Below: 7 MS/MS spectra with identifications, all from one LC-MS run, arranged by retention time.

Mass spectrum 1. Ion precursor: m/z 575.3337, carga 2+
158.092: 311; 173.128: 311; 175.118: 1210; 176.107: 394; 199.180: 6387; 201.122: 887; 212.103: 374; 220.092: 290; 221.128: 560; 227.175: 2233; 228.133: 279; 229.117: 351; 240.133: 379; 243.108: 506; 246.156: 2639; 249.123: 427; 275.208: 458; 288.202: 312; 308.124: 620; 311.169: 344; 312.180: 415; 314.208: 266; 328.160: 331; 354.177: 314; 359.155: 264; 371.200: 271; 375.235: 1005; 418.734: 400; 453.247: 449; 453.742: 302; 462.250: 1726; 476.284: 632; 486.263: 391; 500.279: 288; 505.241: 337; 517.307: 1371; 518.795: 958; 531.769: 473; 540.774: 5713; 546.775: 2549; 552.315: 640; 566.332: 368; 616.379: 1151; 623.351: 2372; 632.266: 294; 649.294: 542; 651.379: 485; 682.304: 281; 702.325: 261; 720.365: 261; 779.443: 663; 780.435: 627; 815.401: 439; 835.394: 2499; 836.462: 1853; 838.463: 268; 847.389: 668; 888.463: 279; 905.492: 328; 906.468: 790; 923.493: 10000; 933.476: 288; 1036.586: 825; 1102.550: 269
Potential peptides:
- LLSGYVNQKK (99%)
Chemical formula: C52H88N14O15; Precursor error: -2.2 ppm; Bond coverage: 7 of 9; Precursor neutral mass: 1148.653 Da
Fragment assignments: 173.128 int LS-CO, 199.180 a(2), 201.122 int LS, 227.175 b(2), 243.108 int NQ, 275.208 y(2), 308.124 int SGY, 314.208 b(3), 418.734 y(7)(2+), 453.247 y(8)-H2O(2+), 453.742 y(8)-NH3(2+), 462.250 y(8)(2+), 500.279 y(4)-NH3, 505.241 int YVNQ, 517.307 y(4), 518.795 y(9)(2+), 566.332 parent-H2O(2+), 616.379 y(5), 779.443 y(6), 836.462 y(7), 905.492 y(8)-H2O, 906.468 y(8)-NH3, 923.493 y(8), 1036.586 y(9)

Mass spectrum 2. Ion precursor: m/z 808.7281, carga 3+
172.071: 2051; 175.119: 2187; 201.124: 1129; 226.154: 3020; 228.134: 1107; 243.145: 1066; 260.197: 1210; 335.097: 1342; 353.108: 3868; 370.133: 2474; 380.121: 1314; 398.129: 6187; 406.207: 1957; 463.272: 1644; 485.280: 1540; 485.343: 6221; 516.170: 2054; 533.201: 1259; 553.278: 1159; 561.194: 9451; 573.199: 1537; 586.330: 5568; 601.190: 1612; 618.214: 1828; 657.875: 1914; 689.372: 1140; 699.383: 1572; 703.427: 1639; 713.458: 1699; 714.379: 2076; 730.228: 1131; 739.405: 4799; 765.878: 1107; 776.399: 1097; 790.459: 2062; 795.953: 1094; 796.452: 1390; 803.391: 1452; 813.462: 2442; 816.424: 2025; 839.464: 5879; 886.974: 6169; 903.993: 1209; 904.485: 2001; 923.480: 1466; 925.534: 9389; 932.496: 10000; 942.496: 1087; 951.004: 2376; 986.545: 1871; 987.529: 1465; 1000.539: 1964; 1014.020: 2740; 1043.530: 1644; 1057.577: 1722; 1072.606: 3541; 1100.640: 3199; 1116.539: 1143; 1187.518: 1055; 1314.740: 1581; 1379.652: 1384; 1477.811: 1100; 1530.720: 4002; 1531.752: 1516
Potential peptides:
- [Gln->pyro-Glu]-QDGNYGESIYGGKFPDEVPKLK (99%)
Chemical formula: C110H162N26O36; Precursor error: -0.8 ppm; Bond coverage: 12 of 21; Precursor neutral mass: 2423.162 Da
Fragment assignments: 172.071 int GN, 201.124 int SI, 226.154 int PK, 243.145 int GGK, 260.197 y(2), 370.133 a(4), 380.121 b(4)-H2O, 398.129 b(4), 406.207 int YGGK, 463.272 y(8)(2+), 485.343 y(4), 533.201 a(5), 561.194 b(5), 601.190 b(6)-NH3, 618.214 b(6), 657.875 y(12)(2+), 713.458 y(6), 730.228 b(7)-NH3, 739.405 y(13)(2+), 795.953 y(14)(2+), 796.452 y(14)(2+) M+1, 839.464 y(15)(2+), 903.993 y(16)(2+), 923.480 y(17)-H2O(2+), 925.534 y(8), 932.496 y(17)(2+), 1014.020 y(18)(2+), 1072.606 y(9), 1314.740 y(12), 1477.811 y(13)

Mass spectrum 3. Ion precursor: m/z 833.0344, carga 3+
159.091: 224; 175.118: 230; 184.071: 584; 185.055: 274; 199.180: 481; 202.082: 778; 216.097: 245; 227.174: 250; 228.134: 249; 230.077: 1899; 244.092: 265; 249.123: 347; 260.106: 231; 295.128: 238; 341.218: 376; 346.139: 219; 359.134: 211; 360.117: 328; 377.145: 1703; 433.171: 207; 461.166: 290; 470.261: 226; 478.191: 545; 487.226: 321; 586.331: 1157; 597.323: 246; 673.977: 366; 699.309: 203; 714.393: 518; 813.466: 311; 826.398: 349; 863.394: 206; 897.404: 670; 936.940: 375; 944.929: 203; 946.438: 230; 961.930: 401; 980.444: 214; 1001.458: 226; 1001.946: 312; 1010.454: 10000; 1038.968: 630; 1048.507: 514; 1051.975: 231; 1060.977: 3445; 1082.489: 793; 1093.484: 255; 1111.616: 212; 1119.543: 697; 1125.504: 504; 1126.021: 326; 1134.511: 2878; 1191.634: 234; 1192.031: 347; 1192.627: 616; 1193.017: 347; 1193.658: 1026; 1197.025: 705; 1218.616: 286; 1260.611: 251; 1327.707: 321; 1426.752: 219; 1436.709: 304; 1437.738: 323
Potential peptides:
- NDFTPEEEEEVRRENAWAFE (90%)
Chemical formula: C108H153N29O40; Precursor error: -0.6 ppm; Bond coverage: 7 of 19; Precursor neutral mass: 2496.081 Da
Fragment assignments: 159.091 Imm-W, 202.082 a(2), 216.097 int EN-CO, 230.077 b(2), 244.092 int EN, 249.123 int FT, 295.128 y(2), 359.134 b(3)-H2O, 360.117 b(3)-NH3, 377.145 b(3), 461.166 b(4)-NH3, 478.191 b(4), 897.404 y(14)(2+), 961.930 y(15)(2+), 1001.946 y(16)-NH3(2+), 1010.454 y(16)(2+), 1051.975 y(17)-H2O(2+), 1060.977 y(17)(2+), 1125.504 y(18)-H2O(2+), 1134.511 y(18)(2+), 1192.031 y(19)(2+), 1260.611 y(10)-NH3

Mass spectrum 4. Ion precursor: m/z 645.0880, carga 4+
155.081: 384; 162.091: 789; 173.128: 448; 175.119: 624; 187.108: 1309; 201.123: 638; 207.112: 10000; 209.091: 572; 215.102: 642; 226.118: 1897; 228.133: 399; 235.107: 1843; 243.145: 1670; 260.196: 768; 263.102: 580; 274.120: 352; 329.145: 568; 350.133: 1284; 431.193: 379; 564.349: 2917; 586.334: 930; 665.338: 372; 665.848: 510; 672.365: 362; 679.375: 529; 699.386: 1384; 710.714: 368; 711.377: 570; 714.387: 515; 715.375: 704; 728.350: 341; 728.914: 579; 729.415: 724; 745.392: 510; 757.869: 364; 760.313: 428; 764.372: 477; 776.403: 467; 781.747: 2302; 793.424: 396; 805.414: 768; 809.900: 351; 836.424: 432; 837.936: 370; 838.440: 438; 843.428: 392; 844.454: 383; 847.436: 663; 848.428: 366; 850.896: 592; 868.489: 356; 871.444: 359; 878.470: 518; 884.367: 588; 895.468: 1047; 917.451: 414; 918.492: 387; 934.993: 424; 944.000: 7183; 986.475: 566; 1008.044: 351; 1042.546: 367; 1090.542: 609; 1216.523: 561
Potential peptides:
- SFDVNKPGFEVDDIRGGVAGGSILK (90%)
Chemical formula: C114H181N31O37; Precursor error: -0.2 ppm; Bond coverage: 11 of 24; Precursor neutral mass: 2576.323 Da
Fragment assignments: 155.081 int PG, 173.128 int SI-CO, 187.108 int DV-CO, 201.123 int SI, 207.112 a(2), 215.102 int DV, 228.133 int GVA, 235.107 b(2), 243.145 int NK, 260.196 y(2), 263.102 int FD, 329.145 int DVN, 350.133 b(3), 431.193 b(4)-H2O, 564.349 y(12)(2+), 672.365 y(20)(3+), 679.375 y(14)(2+), 728.914 y(15)(2+), 729.415 y(15)(2+) M+1, 781.747 y(23)(3+), 793.424 y(16)(2+), 895.468 y(18)(2+), 917.451 b(17)(2+), 934.993 y(19)-H2O(2+), 944.000 y(19)(2+), 1008.044 y(20)(2+)

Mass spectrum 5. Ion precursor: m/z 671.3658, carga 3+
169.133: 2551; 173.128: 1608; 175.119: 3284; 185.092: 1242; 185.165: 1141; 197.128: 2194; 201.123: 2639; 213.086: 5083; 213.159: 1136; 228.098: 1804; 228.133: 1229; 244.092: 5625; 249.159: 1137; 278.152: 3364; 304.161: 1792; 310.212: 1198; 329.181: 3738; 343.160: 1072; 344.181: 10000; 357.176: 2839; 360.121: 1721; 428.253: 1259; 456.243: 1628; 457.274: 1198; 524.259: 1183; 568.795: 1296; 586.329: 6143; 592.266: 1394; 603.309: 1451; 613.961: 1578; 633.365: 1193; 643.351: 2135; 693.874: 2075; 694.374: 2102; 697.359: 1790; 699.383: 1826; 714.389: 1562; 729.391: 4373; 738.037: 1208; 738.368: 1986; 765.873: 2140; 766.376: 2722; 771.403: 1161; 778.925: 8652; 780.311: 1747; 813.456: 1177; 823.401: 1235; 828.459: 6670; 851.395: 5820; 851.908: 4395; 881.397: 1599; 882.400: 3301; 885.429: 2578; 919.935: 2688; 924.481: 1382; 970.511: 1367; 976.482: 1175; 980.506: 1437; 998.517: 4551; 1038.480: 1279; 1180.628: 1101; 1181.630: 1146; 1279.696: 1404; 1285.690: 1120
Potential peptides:
- GADIVVATPGRLNDILEMK (90%)
Chemical formula: C87H150N24O28S; Precursor error: -0.8 ppm; Bond coverage: 8 of 18; Precursor neutral mass: 2011.076 Da
Fragment assignments: 244.092 b(3), 278.152 y(2), 329.181 a(4), 343.160 int LND, 357.176 b(4), 428.253 a(5), 456.243 b(5), 633.365 y(5), 643.351 y(11)(2+), 693.874 y(12)(2+), 694.374 y(12)(2+) M+1, 729.391 y(13)(2+), 778.925 y(14)(2+), 828.459 y(15)(2+), 924.481 b(18)-H2O(2+), 1285.690 y(11)

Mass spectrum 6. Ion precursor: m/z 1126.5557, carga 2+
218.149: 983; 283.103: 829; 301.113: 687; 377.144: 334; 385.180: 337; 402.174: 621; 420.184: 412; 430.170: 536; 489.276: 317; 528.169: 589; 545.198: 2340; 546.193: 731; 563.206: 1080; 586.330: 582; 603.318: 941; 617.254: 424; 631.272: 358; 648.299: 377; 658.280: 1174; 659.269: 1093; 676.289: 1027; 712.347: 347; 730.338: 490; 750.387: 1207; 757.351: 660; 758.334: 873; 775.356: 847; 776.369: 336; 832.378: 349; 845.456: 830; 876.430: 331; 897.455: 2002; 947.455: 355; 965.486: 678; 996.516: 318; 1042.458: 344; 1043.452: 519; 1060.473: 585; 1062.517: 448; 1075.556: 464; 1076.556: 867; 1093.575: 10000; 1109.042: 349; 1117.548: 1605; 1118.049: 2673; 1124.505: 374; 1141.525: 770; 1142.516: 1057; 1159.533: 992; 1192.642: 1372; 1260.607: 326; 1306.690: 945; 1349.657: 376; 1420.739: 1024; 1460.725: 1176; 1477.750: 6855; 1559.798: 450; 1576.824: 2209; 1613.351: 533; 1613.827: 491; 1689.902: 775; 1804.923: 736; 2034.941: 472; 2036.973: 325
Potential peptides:
- EGNFDLVGNNVPVFFNRDAK (99%)
Chemical formula: C101H150N28O31; Precursor error: -2.4 ppm; Bond coverage: 15 of 19; Precursor neutral mass: 2251.097 Da
Fragment assignments: 218.149 y(2), 283.103 b(3)-H2O, 301.113 b(3), 377.144 int NFD, 385.180 int VGNN, 430.170 b(4)-H2O, 489.276 y(4), 545.198 b(5)-H2O, 563.206 b(5), 603.318 y(5), 648.299 a(6), 658.280 b(6)-H2O, 659.269 b(6)-NH3, 676.289 b(6), 750.387 y(6), 757.351 b(7)-H2O, 758.334 b(7)-NH3, 775.356 b(7), 832.378 b(8), 845.456 y(15)(2+), 897.455 y(7), 996.516 y(8), 1042.458 b(10)-H2O, 1043.452 b(10)-NH3, 1060.473 b(10), 1075.556 y(9)-H2O, 1076.556 y(9)-NH3, 1093.575 y(9), 1117.548 parent-H2O(2+), 1118.049 parent-NH3(2+), 1141.525 b(11)-H2O, 1142.516 b(11)-NH3, 1159.533 b(11), 1192.642 y(10), 1306.690 y(11), 1420.739 y(12), 1460.725 y(13)-NH3, 1477.750 y(13), 1559.798 y(14)-NH3, 1576.824 y(14), 1689.902 y(15), 1804.923 y(16), 2034.941 b(18)

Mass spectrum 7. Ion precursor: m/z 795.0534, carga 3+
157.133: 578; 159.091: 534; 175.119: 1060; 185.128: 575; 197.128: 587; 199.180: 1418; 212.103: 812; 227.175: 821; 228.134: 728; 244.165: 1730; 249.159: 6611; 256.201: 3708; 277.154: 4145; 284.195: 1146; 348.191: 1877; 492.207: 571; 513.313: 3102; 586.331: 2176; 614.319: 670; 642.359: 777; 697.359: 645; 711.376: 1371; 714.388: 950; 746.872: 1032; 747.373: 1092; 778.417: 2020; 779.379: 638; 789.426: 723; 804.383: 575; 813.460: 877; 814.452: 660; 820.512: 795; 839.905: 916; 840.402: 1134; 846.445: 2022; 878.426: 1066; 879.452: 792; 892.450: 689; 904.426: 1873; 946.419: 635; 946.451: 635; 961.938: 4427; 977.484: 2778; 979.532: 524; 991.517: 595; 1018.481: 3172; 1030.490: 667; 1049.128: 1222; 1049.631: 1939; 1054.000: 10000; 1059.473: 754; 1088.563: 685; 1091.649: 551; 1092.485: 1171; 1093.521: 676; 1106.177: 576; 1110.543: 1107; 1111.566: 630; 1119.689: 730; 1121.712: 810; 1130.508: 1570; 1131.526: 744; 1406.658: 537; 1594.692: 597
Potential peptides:
- YLALDEADRMLDMGFEPQIR (99%)
Chemical formula: C104H163N27O33S2; Precursor error: +1.5 ppm; Bond coverage: 14 of 19; Precursor neutral mass: 2382.138 Da
Fragment assignments: 157.133 int LA-CO, 175.119 y(1), 185.128 int LA, 249.159 a(2), 277.154 b(2), 348.191 b(3), 513.313 y(4), 642.359 y(5), 746.872 y(12)(2+), 747.373 y(12)(2+) M+1, 789.426 y(6), 804.383 y(13)(2+), 839.905 y(14)(2+), 840.402 y(14)(2+) M+1, 846.445 y(7), 904.426 y(15)(2+), 961.938 y(16)(2+), 977.484 y(8), 1018.481 y(17)(2+), 1030.490 b(9)-NH3, 1054.000 y(18)(2+), 1110.543 y(19)(2+), 1406.658 b(12)

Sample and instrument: The biological material was derived from Nicotiana benthamiana. Enzyme used for proteolysis: trypsin. Instrument: Q Exactive; fragmentation: HCD.